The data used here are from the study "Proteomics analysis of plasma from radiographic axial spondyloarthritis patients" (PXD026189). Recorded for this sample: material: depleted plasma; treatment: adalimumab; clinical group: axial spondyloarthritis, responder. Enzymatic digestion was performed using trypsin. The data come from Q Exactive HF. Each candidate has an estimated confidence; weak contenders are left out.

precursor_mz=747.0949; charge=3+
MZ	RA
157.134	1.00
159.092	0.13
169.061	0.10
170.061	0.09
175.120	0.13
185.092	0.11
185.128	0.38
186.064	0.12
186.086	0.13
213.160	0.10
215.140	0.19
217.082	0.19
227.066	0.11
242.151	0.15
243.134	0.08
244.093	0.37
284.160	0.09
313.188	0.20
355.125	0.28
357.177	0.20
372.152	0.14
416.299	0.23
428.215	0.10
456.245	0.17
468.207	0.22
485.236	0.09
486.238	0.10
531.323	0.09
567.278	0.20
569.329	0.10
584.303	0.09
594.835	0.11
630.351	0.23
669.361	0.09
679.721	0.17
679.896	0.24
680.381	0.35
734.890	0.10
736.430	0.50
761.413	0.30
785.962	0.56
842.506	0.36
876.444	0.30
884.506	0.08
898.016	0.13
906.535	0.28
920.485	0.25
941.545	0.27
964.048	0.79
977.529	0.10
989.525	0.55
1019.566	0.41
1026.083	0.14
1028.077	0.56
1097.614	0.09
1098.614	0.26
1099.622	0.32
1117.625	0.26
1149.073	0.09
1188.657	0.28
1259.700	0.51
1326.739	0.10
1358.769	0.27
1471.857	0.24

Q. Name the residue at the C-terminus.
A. R, that is, arginine.

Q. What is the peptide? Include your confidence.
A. ALQDQLVLVAAKLDTEDKLR
Conf.: very strong
Other candidates: nothing close

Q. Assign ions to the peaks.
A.
| m/z | ion |
|---|---|
| 157.134 | a2 |
| 175.120 | y1 |
| 185.128 | b2 |
| 213.160 | LV internal |
| 217.082 | DT internal |
| 242.151 | LQ internal |
| 244.093 | QD internal |
| 313.188 | b3 |
| 357.177 | LQD internal |
| 372.152 | QDQ internal |
| 416.299 | y3 |
| 428.215 | b4 |
| 456.245 | DQLV internal |
| 485.236 | LQDQ internal |
| 531.323 | y4 |
| 594.835 | y10++ |
| 630.351 | y11++ |
| 669.361 | b6 |
| 736.430 | y13++ |
| 761.413 | y6 |
| 785.962 | y14++ |
| 842.506 | y15++ |
| 876.444 | y7 |
| 898.016 | y16-NH3++ |
| 906.535 | y16++ |
| 964.048 | y17++ |
| 989.525 | y8 |
| 1019.566 | y18-NH3++ |
| 1028.077 | y18++ |
| 1099.622 | y9-H2O |
| 1117.625 | y9 |
| 1188.657 | y10 |
| 1259.700 | y11 |
| 1358.769 | y12 |
| 1471.857 | y13 |